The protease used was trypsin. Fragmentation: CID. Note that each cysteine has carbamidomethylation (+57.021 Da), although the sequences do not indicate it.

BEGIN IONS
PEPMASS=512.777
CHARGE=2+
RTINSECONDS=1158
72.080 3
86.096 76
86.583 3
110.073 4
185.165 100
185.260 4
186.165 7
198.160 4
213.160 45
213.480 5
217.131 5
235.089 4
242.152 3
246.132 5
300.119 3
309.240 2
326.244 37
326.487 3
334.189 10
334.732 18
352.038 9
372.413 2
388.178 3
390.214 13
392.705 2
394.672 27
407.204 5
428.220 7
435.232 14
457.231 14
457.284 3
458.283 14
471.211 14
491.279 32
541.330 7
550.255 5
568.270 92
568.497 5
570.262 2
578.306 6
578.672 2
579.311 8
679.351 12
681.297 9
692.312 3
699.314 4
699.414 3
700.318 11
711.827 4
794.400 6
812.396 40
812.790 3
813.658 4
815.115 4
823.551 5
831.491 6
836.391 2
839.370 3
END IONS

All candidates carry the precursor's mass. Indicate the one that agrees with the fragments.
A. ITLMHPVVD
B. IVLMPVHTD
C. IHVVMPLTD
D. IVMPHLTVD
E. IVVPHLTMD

B
Number of matched b and y ions: 0 for A, 8 for B, 1 for C, 3 for D and 2 for E.

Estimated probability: 0.98
Labelled peaks: a2 at 185.165, y5 at 568.270, Imm-L/I at 86.096, b2 at 213.160, y7 at 812.396, b3 at 326.244, y4 at 471.211, internal PVHT at 435.232, internal PVH at 334.189, y6-H2O at 681.297, y7-H2O at 794.400, y5-H2O at 550.255, y2 at 235.089, Imm-H at 110.073, y6 at 699.314, Imm-V at 72.080, b4 at 457.284